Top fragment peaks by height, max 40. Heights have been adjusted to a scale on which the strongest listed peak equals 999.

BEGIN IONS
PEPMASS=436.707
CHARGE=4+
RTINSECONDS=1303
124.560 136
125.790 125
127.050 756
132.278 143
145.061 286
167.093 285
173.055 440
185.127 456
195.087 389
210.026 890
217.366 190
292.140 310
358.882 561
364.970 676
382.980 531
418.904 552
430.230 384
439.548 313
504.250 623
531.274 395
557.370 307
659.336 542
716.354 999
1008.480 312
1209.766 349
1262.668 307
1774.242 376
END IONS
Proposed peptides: {"GDTPGHATPGHGGATSSAR[Label:13C(6)15N(4)]": 0.90}
Modified residues: a heavy SILAC label on R19
Formula: C63[13C]6H108N22[15N]4O27
Explained intensity: 41%
Bond coverage: 8 of 18
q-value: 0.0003
Neutral mass: 1742.799 Da
Ion assignments: 145.061 a2, 173.055 b2, 185.127 y1, 292.140 internal-PGH, 430.230 y4, 439.548 y14 3+, 504.250 y11 2+, 531.274 y5, 659.336 y7, 716.354 y8

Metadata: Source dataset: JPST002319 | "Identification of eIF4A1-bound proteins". The material is from Homo sapiens. The study identifies proteins bound to the translation initiation factor eIF4A1 in HEK293 cells. Lysates from unlabelled naive cells and heavy-labelled cells expressing SBP-tagged eIF4A1 were subjected to streptavidin pulldown and pooled for a single SILAC LC-MS/MS analysis. Recorded for this sample: strain: HEK293; material: cells; extract: streptavidin pulldown; silac mix: light naive cells vs heavy SBP-tagged eIF4A1-expressing cells. The peptides come from proteins digested with trypsin. Acquired on Q Exactive.